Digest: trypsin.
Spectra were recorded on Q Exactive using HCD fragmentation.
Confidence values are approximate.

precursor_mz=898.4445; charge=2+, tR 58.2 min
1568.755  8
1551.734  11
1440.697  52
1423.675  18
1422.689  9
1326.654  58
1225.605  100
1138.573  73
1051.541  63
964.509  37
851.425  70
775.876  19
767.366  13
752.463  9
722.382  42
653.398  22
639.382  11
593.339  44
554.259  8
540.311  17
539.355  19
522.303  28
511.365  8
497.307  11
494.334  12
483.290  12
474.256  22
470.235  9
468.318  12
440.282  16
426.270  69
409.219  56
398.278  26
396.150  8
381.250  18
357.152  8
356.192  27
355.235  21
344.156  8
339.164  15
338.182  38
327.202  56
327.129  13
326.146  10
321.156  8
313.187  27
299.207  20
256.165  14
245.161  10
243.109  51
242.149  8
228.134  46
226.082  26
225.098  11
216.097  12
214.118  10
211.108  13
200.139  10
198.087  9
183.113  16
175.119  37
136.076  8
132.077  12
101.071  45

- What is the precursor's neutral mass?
  It is 1794.874 Da, since (m/z − 1.00728) × 2 gives that value.

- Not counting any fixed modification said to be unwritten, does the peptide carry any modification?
  None.

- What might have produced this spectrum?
  LNQNTSSSIEEALAYR (confidence 99%)

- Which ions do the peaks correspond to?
  1225.605 [y_11]; 1138.573 [y_10]; 851.425 [y_7]; 1051.541 [y_9]; 1326.654 [y_12]; 409.219 [y_3]; 1440.697 [y_13]; 243.109 [NQ internal]; 228.134 [b_2]; 101.071 [immonium Q]; 593.339 [y_5]; 722.382 [y_6]; 338.182 [y_2]; 964.509 [y_8]; 175.119 [y_1]; 522.303 [y_4]; 356.192 [b_3]; 775.876 [y_14-18(2+)]; 1423.675 [y_13-17]; 339.164 [b_3-17]; 256.165 [ALA internal]; 211.108 [b_2-17]; 216.097 [NT internal]; 1551.734 [y_14-17]; 326.146 [QNT-18 internal]; 200.139 [a_2]; 1422.689 [y_13-18]; 198.087 [NT-18 internal]; 470.235 [b_4]; 321.156 [y_2-17]; 136.076 [immonium Y]; 344.156 [QNT internal]; 1568.755 [y_14]; 554.259 [b_5-17]; 357.152 [NQN internal]

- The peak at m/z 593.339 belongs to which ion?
  The ion at m/z 593.339 is y_5, corresponding to the last 5 residues (ALAYR), charge 1+.

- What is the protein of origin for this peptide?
  RH03791p (CG4887, Q8SZM4), residues 870 to 885 (not unique: other genes encoding it, 1).

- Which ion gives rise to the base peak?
  The ion at m/z 1225.605 is y_11, corresponding to the last 11 residues (SSSIEEALAYR), charge 1+.